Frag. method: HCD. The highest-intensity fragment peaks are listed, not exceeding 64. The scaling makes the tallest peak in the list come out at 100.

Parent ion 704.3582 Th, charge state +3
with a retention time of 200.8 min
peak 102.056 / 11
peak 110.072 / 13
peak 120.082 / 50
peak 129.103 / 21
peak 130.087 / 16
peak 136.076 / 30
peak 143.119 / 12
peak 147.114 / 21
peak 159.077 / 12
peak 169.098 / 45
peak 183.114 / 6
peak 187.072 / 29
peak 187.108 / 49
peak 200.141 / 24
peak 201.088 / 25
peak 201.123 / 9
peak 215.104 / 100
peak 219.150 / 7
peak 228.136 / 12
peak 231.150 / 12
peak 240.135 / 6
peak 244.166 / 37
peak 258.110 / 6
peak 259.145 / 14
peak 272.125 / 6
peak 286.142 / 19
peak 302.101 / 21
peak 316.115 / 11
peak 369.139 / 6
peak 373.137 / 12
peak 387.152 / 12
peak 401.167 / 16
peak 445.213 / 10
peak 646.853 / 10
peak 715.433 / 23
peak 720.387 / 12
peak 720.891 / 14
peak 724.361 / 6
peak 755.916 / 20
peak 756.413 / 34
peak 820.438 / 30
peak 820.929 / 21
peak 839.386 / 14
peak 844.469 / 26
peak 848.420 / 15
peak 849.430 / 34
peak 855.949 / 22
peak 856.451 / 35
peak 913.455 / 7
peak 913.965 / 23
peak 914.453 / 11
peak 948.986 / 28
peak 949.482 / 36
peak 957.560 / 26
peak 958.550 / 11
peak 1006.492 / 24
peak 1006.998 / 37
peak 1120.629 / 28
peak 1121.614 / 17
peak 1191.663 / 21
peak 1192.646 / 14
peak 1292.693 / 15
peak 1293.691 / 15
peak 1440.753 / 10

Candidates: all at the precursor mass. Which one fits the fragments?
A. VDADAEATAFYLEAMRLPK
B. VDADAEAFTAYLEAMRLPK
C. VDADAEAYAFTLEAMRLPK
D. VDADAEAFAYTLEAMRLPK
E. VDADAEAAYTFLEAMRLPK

B
b and y ions that find a matching peak: 16 for A, 19 for B, 15 for C, 17 for D and 15 for E.

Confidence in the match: confident, 99%
Annotated peaks: b2 (215.104); imm. F (120.082); a2 (187.108); y2 (244.166); y18++ iso1 (1006.998); y17++ iso1 (949.482); y15++ iso1 (856.451); y13++ iso1 (756.413); y14++ (820.438); imm. Y (136.076); int. DA (187.072); y17++ (948.986); y9 (1120.629); y7 (844.469); y8 (957.560); int. AE (201.088); y18++ (1006.492); y6 (715.433); y15++ (855.949); y1-H2O (129.103); y1 (147.114); int. DAD (302.101); y10 (1191.663); y13++ (755.916); b3 (286.142); b4 (401.167); y1-NH3 (130.087); y11 iso1 (1293.691); y11 (1292.693); y12++ iso1 (720.891); int. DA-CO (159.077); y12++ (720.387); int. ADAE (387.152); int. DADA (373.137); int. DAE (316.115); imm. E (102.056); int. LEAM (445.213); y11++ (646.853); y16++ (913.455); int. AEA (272.125); int. ADA (258.110)